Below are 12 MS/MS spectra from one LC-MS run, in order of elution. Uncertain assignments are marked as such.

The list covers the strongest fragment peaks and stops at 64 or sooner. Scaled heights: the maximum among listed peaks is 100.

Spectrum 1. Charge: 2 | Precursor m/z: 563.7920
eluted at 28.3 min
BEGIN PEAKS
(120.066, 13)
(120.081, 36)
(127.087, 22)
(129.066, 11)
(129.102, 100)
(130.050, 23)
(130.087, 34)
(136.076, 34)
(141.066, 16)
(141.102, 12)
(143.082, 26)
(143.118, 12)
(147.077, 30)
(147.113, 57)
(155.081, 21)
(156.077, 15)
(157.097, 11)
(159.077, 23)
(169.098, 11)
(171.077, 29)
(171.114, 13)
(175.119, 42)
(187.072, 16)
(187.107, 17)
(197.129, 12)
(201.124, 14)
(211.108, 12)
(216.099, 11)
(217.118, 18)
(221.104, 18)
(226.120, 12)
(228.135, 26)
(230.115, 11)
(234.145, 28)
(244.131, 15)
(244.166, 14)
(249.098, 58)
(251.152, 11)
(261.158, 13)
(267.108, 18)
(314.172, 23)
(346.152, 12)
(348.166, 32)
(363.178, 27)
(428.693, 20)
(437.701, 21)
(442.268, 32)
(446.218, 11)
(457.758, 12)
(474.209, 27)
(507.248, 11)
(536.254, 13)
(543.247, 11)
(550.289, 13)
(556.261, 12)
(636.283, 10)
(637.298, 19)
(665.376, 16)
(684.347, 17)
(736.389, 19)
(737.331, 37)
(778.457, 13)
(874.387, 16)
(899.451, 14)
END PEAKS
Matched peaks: 129.102: y1-H2O, 147.113: y1, 130.087: y1-NH3, 136.076: Imm-Y, 228.135: b2, 736.389: y7, 244.131: y2-NH3, 899.451: y8, 261.158: y2, 550.289: y5, 211.108: b2-NH3, 507.248: y9++, 446.218: y4-NH3
Candidate: INYSVSTTNK
Reliability: confident
Precursor mass error: +2.5 ppm; Cleavages seen: 6 of 9; Protein: Chromatin remodeling complex Adenosinetriphosphatase (ISW2, A0ABP0C5B0); Position in protein: 954-963

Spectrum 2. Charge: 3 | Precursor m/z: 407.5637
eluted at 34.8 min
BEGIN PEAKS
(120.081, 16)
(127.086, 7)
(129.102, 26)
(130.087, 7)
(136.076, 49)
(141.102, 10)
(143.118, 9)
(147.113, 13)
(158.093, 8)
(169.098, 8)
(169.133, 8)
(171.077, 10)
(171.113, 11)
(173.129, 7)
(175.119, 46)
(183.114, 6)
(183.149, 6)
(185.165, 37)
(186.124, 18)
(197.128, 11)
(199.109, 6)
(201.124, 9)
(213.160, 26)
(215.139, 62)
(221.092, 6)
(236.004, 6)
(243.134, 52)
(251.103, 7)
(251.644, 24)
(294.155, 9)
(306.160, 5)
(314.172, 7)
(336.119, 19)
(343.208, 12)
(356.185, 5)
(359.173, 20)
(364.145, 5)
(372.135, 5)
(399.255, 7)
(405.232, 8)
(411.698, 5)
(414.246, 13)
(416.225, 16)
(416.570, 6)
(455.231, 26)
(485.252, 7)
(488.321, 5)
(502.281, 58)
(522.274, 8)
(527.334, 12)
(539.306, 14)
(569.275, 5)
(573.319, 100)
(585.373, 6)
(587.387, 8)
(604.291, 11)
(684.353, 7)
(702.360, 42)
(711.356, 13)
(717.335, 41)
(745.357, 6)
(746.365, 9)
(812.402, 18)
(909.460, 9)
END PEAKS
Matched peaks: 175.119: y1, 185.165: a2, 455.231: y8++, 213.160: b2, 812.402: y7, 539.306: y4, 711.356: y6, 909.460: y8, 522.274: y4-NH3, 158.093: y1-NH3, 356.185: y6++
Candidate: VLVPTGDHINR
Reliability: confident
Precursor mass error: +1.6 ppm; Cleavages seen: 6 of 10

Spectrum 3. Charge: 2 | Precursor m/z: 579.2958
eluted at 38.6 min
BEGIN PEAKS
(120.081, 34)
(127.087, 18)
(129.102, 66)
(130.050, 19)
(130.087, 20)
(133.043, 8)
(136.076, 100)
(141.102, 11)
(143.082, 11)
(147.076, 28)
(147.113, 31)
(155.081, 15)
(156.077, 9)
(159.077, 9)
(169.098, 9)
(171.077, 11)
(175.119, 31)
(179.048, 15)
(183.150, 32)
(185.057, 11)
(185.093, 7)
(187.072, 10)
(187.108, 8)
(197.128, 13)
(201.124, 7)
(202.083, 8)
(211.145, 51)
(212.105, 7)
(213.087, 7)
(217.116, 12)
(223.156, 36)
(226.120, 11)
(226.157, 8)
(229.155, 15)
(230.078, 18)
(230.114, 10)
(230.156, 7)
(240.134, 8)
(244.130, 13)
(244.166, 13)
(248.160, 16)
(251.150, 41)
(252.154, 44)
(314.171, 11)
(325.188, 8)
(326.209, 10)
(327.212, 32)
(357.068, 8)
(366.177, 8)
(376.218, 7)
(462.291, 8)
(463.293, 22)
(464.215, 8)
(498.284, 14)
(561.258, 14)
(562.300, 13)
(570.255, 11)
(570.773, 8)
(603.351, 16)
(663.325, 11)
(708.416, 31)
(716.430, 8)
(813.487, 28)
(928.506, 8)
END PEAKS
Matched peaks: 129.102: y1-H2O, 147.113: y1, 813.487: y7, 130.087: y1-NH3, 230.078: b2, 603.351: y5, 248.160: y2, 716.430: y6, 570.773: precursor-NH3++, 928.506: y8, 202.083: a2, 376.218: y3
Candidate: DNDPINLQTK
Reliability: fairly confident
Precursor mass error: +4.0 ppm; Cleavages seen: 7 of 9

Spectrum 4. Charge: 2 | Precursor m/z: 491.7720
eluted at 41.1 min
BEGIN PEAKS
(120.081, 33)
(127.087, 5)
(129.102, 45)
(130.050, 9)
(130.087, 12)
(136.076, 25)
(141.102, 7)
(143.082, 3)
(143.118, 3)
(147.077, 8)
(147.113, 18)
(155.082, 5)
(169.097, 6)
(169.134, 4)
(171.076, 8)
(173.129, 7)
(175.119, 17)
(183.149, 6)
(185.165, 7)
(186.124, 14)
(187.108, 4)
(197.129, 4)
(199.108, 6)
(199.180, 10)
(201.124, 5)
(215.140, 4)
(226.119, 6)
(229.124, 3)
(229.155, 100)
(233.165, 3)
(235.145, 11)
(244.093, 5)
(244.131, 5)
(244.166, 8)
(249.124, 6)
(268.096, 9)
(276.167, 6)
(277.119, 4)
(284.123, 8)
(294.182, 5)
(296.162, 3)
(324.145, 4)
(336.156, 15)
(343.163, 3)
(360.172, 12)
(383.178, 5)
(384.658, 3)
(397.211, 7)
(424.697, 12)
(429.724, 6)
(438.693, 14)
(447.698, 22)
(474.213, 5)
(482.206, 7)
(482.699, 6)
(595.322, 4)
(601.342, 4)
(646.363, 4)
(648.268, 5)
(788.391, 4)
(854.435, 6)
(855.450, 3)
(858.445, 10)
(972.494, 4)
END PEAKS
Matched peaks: 129.102: y1-H2O, 120.081: Imm-F, 147.113: y1, 130.087: y1-NH3, 854.435: y7, 226.119: b2-NH3, 294.182: y2
Candidate: KNEVFAFK
Reliability: fairly confident
Precursor mass error: +1.1 ppm; Cleavages seen: 3 of 7; Protein: glutamine--fructose-6-phosphate transaminase (isomerizing) (GFA1, A0ABP0E490); Position in protein: 47-54

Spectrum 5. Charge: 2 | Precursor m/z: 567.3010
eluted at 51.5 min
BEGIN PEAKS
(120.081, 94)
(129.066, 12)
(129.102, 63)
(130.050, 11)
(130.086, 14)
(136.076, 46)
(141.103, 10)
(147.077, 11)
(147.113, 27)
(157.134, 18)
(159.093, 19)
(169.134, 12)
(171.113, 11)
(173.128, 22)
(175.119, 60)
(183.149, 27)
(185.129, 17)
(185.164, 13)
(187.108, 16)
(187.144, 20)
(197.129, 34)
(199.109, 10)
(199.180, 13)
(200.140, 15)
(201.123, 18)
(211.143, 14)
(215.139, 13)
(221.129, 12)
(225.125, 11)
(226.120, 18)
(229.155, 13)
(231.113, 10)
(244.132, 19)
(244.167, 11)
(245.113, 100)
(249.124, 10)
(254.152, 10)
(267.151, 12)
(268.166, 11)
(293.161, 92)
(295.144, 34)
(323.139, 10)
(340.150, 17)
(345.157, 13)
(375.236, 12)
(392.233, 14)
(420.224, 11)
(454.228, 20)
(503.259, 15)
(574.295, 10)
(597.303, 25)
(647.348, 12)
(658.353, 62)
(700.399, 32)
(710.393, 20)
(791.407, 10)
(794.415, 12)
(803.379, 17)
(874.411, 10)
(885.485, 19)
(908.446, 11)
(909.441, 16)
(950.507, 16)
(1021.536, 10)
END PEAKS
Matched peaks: 120.081: Imm-F, 658.353: y6, 175.119: y1, 885.485: y8, 345.157: b3-H2O, 375.236: y3, 221.129: a2, 249.124: b2, 231.113: b2-H2O
Candidate: FTNLPADISR
Reliability: fairly confident
Precursor mass error: -0.2 ppm; Cleavages seen: 4 of 9

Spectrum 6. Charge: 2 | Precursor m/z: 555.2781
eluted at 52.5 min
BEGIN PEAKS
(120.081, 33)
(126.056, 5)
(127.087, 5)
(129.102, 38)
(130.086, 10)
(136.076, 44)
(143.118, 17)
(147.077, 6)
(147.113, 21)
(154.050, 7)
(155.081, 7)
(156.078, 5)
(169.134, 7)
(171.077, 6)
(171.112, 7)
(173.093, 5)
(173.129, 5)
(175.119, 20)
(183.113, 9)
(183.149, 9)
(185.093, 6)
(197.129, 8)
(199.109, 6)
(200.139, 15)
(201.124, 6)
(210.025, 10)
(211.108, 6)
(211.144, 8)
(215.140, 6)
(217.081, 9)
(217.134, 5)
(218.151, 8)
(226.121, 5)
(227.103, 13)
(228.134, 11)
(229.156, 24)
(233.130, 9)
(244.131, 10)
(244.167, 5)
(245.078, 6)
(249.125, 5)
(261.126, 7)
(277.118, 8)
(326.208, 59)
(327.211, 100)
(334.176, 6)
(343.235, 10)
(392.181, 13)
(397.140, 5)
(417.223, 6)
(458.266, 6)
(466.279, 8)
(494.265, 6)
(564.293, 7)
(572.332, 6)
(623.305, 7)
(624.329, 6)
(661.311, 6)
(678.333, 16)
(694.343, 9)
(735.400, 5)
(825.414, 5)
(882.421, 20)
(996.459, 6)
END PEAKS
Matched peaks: 120.081: Imm-F, 175.119: y1, 882.421: y7, 678.333: y5, 200.139: a2, 228.134: b2, 564.293: y4, 211.108: b2-NH3, 996.459: y8, 661.311: y5-NH3, 417.223: y3, 825.414: y6
Candidate: LNGFNFQNR
Reliability: confident
Precursor mass error: +0.2 ppm; Cleavages seen: 7 of 8; Protein: RRM domain-containing protein (SEUCBS140593_004800, A0ABP0BRD9); Position in protein: 63-71

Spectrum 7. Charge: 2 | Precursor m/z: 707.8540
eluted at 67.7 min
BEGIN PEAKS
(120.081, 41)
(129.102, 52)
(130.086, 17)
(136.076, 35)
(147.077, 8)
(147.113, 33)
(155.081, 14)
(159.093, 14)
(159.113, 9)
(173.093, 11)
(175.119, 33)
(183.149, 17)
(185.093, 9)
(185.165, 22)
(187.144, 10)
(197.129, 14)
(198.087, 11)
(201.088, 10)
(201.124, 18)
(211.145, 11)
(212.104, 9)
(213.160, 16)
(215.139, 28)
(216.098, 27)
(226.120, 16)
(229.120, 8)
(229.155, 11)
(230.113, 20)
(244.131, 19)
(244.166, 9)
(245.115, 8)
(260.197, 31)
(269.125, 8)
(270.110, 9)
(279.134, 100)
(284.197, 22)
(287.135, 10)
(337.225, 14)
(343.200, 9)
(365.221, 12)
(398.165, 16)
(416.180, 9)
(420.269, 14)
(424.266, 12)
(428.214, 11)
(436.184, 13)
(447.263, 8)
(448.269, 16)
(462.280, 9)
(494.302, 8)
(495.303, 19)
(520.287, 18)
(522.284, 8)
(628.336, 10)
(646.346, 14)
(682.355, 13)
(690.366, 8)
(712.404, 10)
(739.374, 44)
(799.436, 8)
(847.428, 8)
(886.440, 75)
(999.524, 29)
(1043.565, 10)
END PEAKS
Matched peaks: 886.440: y8, 739.374: y7, 120.081: Imm-F, 136.076: Imm-Y, 175.119: y1, 999.524: y9, 398.165: b4-H2O, 682.355: y6, 173.093: a2, 287.135: internal ASQ, 201.088: b2, 270.110: b3-H2O, 416.180: b4, 269.125: internal ASQ-H2O
Candidate: EASQIFGGLSYSR
Reliability: confident
Precursor mass error: +3.3 ppm; Cleavages seen: 6 of 12

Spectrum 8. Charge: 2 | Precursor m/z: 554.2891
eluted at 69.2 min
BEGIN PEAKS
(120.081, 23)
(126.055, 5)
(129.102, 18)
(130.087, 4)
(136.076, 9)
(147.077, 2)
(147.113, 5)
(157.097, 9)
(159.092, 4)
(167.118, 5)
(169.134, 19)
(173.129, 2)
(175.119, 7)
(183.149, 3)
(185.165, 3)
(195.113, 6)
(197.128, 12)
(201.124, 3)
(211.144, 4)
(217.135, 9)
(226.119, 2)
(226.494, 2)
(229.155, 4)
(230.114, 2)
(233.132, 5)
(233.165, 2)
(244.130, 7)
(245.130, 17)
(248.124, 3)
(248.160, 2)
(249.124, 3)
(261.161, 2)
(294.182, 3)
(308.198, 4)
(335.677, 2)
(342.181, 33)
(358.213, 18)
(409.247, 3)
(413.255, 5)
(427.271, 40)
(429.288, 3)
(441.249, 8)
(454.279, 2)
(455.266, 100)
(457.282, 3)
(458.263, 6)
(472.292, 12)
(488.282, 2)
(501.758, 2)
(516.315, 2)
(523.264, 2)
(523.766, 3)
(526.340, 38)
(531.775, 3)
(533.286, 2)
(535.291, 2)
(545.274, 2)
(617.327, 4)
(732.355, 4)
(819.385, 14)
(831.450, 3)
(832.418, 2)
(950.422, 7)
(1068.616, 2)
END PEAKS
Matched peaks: 120.081: Imm-F, 175.119: y1, 308.198: y5++, 831.450: y7, 249.124: a2, 516.315: y4, 545.274: precursor-H2O++
Candidate: EFTDVDILR
Reliability: leaning

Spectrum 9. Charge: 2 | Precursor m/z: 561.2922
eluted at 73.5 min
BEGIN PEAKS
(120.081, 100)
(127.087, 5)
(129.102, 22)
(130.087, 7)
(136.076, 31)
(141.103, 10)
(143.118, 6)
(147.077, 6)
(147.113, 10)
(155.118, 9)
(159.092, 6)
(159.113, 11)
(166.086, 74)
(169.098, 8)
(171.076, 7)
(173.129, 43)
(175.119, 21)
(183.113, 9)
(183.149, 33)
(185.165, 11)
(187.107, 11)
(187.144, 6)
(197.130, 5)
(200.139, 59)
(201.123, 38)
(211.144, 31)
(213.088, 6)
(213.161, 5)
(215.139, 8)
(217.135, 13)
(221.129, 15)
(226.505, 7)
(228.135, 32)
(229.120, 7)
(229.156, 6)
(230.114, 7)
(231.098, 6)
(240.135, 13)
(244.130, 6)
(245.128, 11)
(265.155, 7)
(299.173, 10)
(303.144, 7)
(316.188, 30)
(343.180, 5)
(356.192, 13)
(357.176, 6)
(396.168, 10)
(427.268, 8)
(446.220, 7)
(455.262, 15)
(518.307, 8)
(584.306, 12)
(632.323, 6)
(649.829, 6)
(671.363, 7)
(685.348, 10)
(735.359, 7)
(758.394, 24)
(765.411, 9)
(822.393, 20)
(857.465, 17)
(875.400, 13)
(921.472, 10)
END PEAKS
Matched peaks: 173.129: a2, 201.123: b2, 758.394: y7-CH4SO, 175.119: y1, 822.393: y7, 857.465: y8-CH4SO, 921.472: y8, 183.113: b2-H2O, 735.359: y6, 671.363: y6-CH4SO, 159.092: Imm-W
Candidate: SLVSGLM[Oxidation]WGR
Reliability: fairly confident
Precursor mass error: -0.1 ppm; Cleavages seen: 4 of 9; Protein: Mannosyl-oligosaccharide glucosidase (CWH41, A0ABP0BYY7); Position in protein: 64-73

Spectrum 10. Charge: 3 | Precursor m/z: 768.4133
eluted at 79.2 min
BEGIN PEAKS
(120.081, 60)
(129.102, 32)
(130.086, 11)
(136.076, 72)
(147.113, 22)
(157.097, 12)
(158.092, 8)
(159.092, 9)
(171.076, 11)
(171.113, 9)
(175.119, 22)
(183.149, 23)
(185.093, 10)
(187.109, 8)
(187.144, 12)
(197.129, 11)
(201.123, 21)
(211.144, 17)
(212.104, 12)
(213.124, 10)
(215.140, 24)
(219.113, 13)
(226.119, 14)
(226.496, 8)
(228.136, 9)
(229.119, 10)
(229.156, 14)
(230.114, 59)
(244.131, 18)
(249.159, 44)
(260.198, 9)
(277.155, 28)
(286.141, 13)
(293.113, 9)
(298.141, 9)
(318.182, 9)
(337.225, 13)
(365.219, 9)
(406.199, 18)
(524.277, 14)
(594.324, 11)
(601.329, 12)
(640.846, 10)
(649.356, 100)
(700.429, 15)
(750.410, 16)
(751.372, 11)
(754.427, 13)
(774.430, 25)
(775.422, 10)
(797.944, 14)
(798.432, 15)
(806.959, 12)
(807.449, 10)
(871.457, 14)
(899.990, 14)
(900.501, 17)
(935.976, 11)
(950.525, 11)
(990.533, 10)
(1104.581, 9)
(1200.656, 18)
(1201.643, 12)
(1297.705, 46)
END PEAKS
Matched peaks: 649.356: y11++, 136.076: Imm-Y, 120.081: Imm-F, 1297.705: y11, 249.159: a2, 129.102: internal VG-CO, 277.155: b2, 774.430: y6, 183.149: internal PL-CO, 175.119: y1, 201.123: internal EV-CO, 1200.656: y10, 406.199: b3, 211.144: internal PL, 899.990: y16++, 226.119: internal PQ, 797.944: y14++, 754.427: y13++, 286.141: internal EVG, 212.104: internal PN, 157.097: internal VG, 185.093: internal SP, 229.119: internal EV, 640.846: y11-NH3++, 228.136: internal QV, 293.113: internal YE, 158.092: y1-NH3
Candidate: LYEVGFSPLPPNSKPQFQVR
Reliability: confident
Precursor mass error: +3.1 ppm; Cleavages seen: 9 of 19

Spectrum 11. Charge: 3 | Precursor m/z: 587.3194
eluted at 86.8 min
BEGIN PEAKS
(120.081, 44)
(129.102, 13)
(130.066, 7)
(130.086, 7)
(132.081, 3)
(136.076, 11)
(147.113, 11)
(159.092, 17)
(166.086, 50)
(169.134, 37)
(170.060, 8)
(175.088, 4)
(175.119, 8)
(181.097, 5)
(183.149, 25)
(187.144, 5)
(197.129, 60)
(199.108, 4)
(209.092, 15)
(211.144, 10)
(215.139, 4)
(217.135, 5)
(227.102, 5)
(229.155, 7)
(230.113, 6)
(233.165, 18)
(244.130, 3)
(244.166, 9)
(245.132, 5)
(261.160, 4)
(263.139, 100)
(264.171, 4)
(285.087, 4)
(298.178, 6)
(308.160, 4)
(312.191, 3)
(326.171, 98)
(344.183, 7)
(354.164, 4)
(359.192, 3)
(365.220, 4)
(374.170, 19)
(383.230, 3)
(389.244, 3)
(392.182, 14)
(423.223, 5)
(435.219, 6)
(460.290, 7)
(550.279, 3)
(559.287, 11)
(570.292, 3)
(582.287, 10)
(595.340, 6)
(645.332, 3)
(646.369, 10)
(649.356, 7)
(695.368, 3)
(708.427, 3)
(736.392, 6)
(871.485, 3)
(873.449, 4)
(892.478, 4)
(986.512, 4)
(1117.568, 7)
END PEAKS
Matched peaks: 120.081: Imm-F, 233.165: a2, 129.102: y1-H2O, 136.076: Imm-Y, 559.287: y9++, 147.113: y1, 1117.568: y9, 130.086: y1-NH3, 649.356: y5, 736.392: y6, 873.449: y7, 261.160: b2, 645.332: y11++, 389.244: y3, 550.279: y9-H2O++
Candidate: FLPITAPFHSPYLEK
Reliability: confident
Precursor mass error: +1.1 ppm; Cleavages seen: 8 of 14

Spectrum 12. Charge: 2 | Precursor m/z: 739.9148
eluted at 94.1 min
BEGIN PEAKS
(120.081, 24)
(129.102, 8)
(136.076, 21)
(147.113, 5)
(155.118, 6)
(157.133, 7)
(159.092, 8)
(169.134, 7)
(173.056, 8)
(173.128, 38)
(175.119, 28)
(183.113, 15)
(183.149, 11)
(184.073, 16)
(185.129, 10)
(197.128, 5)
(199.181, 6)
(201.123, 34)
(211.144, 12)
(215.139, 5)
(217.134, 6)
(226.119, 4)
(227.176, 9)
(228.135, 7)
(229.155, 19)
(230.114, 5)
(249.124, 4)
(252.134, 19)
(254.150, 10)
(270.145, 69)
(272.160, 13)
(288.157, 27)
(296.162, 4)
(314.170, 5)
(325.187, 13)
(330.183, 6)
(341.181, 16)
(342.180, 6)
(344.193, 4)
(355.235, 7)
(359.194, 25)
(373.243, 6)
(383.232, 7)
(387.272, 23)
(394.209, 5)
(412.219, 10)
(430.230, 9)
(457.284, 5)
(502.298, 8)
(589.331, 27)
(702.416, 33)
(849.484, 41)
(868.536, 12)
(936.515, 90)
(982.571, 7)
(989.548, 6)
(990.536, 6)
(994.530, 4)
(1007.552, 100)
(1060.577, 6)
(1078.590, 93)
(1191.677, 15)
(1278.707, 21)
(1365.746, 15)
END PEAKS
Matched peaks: 1007.552: y9, 1078.590: y10, 936.515: y8, 270.145: b3-H2O, 849.484: y7, 173.128: a2, 201.123: b2, 702.416: y6, 175.119: y1, 589.331: y5, 288.157: b3, 359.194: internal SSLA, 120.081: Imm-F, 387.272: y3, 1278.707: y12, 1191.677: y11, 183.113: b2-H2O, 1365.746: y13, 272.160: internal SLA, 185.129: internal LA, 254.150: internal SLA-H2O, 502.298: y4, 157.133: internal LA-CO, 383.232: b4-H2O, 1060.577: y10-H2O, 989.548: y9-H2O, 990.536: y9-NH3, 230.114: internal AAS
Candidate: ISSLAASFISDLVR
Reliability: confident
Precursor mass error: +0.7 ppm; Cleavages seen: 12 of 13; Protein: Phosphoacetylglucosamine mutase (PCM1, A0ABP0B102); Position in protein: 309-322

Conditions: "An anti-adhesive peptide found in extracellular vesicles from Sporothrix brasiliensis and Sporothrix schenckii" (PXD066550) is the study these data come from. The sample was prepared from Sporothrix sp. The digestion used trypsin. These are HCD spectra acquired on Orbitrap Exploris 480.